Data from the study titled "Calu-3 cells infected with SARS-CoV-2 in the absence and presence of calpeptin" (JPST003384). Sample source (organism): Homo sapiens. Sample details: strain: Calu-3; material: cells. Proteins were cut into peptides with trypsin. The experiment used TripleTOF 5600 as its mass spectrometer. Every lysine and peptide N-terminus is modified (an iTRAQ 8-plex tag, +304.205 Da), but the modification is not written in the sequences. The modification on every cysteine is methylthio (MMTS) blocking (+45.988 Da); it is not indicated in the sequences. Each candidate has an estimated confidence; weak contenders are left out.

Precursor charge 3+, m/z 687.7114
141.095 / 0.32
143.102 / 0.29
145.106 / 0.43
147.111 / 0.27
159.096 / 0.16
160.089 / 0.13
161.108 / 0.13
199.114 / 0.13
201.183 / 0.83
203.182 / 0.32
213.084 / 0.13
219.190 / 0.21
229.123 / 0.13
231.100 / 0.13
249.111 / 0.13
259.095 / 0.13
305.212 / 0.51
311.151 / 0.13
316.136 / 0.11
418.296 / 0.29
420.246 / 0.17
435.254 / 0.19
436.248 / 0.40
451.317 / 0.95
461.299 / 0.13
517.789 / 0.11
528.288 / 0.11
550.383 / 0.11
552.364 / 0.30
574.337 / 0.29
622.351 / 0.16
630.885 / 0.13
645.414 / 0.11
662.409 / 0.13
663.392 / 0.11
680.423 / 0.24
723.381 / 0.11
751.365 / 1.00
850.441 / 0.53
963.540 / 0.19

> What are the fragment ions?
| m/z | ion |
|---|---|
| 451.32 | y1 |
| 552.36 | y2 |
| 680.42 | y3 |
| 436.25 | b1 |
| 850.44 | b4 |
| 662.41 | y3-H2O |
| 663.39 | y3-NH3 |
| 723.38 | a3 |
| 305.21 | intact tag |

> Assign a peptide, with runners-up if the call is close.
MWEVLESTTQTK
Chance of being right: 99%

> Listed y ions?
y1, y2 and y3.

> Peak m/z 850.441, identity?
m/z 850.441 is b4: the first 4 residues (MWEV), charge 1+.

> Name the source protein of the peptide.
Spectrin beta chain, non-erythrocytic 1 (SPTBN1, Q01082), residues 1361 to 1372.

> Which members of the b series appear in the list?
b1 and b4.